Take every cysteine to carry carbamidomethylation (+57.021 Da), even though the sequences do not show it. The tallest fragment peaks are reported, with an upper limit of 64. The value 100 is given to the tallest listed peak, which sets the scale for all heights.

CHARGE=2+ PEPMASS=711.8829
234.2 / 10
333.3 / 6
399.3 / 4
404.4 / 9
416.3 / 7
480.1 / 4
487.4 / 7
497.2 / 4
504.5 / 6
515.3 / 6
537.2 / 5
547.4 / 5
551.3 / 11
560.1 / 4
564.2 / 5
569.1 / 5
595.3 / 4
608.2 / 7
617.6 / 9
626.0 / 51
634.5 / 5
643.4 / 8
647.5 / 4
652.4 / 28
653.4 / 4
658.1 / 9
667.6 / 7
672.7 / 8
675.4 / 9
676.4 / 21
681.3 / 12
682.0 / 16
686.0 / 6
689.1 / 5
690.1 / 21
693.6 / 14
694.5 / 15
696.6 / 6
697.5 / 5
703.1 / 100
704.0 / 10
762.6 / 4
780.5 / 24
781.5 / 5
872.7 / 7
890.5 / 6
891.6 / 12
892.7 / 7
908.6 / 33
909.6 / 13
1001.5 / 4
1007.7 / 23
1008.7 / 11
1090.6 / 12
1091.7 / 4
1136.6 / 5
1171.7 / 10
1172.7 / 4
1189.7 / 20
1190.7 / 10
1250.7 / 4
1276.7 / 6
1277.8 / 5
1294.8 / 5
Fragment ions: 234.2 = y2 +SK, 333.3 = y3 +V, 404.4 = y4 +A, 551.3 = y5 +F, 652.4 = y6 +T, 780.5 = y7 +K, 908.6 = y8 +Q, 1007.7 = y9 +V, 504.5 = y9^2+, 1136.6 = y10 +E, 1250.7 = y11 +N, 626.0 = y11^2+, 676.4 = y12^2+ +T, 416.3 = b4, 515.3 = b5 +V, 643.4 = b6 +Q, 1090.6 = b10, 1189.7 = b11 +V, 1276.7 = b12 +S, 634.5 = y6-H2O, 762.6 = y7-H2O, 890.5 = y8-H2O, 891.6 = y8-NH3, 399.3 = b4-NH3, 497.2 = b5-H2O, 1001.5 = b9-H2O, 1171.7 = b11-H2O, 487.4 = a5, 703.1 = precursor-H2O^2+, 653.4 = y6 13C, 781.5 = y7 13C, 892.7 = y8-NH3 13C, 909.6 = y8 13C, 1008.7 = y9 13C, 1091.7 = b10 13C, 1190.7 = b11 13C, 1277.8 = b12 13C
Candidate: ATNEVQKTFAVSK (99%)
PTMs: none | Monoisotopic mass: 1421.7514 Da | Precursor error: -0.1 ppm | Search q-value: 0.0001 | Stretches of unproven order: none

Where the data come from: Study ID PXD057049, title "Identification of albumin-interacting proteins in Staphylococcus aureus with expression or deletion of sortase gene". The sample is from Staphylococcus aureus. Conditions of this sample: genotype: srtA deletion; treatment: albumin bait; extract: albumin pull-down. enzyme=trypsin. Mass spectrometer LTQ Orbitrap Elite, fragmentation CID. Expect fragment mass errors of up to 0.5 m/z.